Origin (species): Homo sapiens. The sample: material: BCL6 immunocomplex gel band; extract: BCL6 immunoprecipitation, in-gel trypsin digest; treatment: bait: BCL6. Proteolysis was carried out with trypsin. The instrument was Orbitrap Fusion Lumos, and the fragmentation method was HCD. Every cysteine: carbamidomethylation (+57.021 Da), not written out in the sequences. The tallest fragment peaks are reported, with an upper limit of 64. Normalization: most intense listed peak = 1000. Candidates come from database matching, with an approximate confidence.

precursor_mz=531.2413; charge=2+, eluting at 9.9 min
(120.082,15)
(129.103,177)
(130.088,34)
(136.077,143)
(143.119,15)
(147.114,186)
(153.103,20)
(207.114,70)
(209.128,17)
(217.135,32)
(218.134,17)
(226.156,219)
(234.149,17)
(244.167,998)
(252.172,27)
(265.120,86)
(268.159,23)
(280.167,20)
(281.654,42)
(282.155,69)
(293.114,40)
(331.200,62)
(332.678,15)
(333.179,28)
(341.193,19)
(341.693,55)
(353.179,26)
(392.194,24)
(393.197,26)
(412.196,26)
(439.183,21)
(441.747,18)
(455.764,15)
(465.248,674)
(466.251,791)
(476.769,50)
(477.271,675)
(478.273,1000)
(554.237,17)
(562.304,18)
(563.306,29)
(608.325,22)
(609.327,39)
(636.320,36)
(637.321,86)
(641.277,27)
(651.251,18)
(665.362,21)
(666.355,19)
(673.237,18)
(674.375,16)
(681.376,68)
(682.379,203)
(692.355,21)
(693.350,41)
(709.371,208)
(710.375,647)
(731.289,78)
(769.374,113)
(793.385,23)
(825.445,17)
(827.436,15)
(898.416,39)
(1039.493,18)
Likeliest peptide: YESLTDPSK and a sodium ion in place of a proton (+21.982 Da), position not fixed by the fragments (40%); anything else (60%)
Observed mass: 1060.468 Da
Fragment annotation: 147.114 -> y1, 129.103 -> y1-H2O, 136.077 -> Imm-Y, 769.374 -> y7, 265.120 -> a2, 731.289 -> b6, 331.200 -> y3, 293.114 -> b2, 898.416 -> y8, 130.088 -> y1-NH3, 234.149 -> y2